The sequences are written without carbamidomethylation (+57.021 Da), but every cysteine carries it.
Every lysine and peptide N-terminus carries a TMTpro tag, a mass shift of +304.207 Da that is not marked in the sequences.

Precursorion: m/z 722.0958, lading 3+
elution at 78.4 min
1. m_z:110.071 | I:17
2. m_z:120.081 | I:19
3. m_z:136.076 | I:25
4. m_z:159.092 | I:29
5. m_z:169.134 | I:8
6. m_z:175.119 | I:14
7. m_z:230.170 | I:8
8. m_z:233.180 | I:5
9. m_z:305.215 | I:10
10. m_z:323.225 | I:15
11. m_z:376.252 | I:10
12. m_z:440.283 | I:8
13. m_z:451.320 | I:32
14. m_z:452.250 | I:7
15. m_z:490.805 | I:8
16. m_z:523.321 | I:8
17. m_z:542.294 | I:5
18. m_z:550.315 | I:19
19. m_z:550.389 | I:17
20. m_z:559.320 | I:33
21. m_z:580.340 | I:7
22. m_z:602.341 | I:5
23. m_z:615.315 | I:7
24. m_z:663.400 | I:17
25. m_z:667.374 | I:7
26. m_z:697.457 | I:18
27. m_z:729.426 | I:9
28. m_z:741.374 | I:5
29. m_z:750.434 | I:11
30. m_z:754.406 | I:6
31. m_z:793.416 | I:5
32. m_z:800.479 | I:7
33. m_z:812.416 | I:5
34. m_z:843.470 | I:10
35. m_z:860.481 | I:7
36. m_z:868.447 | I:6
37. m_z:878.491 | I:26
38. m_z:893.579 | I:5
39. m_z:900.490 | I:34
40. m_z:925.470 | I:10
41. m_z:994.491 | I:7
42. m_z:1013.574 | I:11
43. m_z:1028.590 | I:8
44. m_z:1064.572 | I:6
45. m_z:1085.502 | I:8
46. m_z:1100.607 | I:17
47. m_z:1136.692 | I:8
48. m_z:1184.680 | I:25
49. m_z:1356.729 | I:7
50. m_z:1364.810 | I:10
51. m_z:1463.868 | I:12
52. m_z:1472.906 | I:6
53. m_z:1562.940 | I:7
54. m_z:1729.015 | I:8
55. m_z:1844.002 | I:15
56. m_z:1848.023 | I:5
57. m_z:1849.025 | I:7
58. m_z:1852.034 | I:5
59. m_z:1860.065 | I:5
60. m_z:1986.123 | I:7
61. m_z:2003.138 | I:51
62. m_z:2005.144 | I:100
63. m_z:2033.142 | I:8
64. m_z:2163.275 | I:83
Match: AKGDGVVEVVWAGLR
How sure: 0.99
Molecular formula: C86[13C]14H164N22[15N]4O26
Monoisotopic mass: 2163.2661 Da
Intensity explained: 18%
Bonds covered: 8 of 14
Ion assignments:
* 159.09 = imm. W
* 1184.68 = y11
* 175.12 = y1
* 1463.87 = b9
* 376.25 = b1
* 305.22 = intact tag
* 1364.81 = b8
* 490.81 = b4²⁺
* 1136.69 = b6
* 1028.59 = y9
* 1562.94 = b10
* 1356.73 = y13
* 800.48 = y7
* 602.34 = y5
* 1860.07 = b13-NH3

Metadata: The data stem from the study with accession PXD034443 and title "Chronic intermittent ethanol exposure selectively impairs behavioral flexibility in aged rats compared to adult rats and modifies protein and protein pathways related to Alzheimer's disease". Species: Rattus norvegicus. Experimental condition: material: hippocampus; time: aged (70 weeks old at start); tmt mix: ethanol gavage and water gavage rats; fraction: 12. Proteins were subjected to digestion with trypsin. The experiment used Q Exactive HF as its mass spectrometer.